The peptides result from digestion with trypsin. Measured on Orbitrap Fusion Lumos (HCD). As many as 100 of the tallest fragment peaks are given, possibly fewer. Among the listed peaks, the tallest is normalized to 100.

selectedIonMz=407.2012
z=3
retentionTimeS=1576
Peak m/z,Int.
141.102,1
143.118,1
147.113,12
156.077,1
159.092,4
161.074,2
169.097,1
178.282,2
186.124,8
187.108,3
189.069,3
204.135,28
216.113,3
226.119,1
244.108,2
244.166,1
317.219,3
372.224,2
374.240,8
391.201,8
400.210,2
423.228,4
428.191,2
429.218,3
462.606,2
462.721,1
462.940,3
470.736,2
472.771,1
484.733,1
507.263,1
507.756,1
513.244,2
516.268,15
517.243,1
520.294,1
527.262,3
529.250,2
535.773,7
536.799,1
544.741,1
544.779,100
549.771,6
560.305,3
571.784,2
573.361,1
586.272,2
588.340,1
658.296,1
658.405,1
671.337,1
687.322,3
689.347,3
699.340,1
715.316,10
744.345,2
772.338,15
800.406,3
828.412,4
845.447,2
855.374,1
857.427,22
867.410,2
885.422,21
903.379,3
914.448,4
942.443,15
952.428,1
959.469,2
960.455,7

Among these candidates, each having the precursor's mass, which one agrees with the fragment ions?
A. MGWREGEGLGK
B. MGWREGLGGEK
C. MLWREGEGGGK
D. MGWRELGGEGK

MGWREGEGLGK, choice A. The counts of b and y ions that match are 12 for A, 8 for B, 3 for C and 9 for D.

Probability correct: 0.99
Annotation: {"147.113": "y1", "159.092": "imm W", "161.074": "a2", "186.124": "y2-H2O", "187.108": "y2-NH3", "189.069": "b2", "204.135": "y2", "216.113": "internal GW-CO", "244.108": "internal GW", "317.219": "y3", "374.240": "y4", "400.210": "internal GWR", "423.228": "y8++", "507.263": "y9-H2O++", "507.756": "y9-NH3++", "513.244": "b4-H2O", "516.268": "y9++", "529.250": "internal GWRE", "535.773": "y10-H2O++", "544.779": "y10++", "560.305": "y6", "671.337": "y7-H2O", "689.347": "y7", "845.447": "y8", "903.379": "b8"}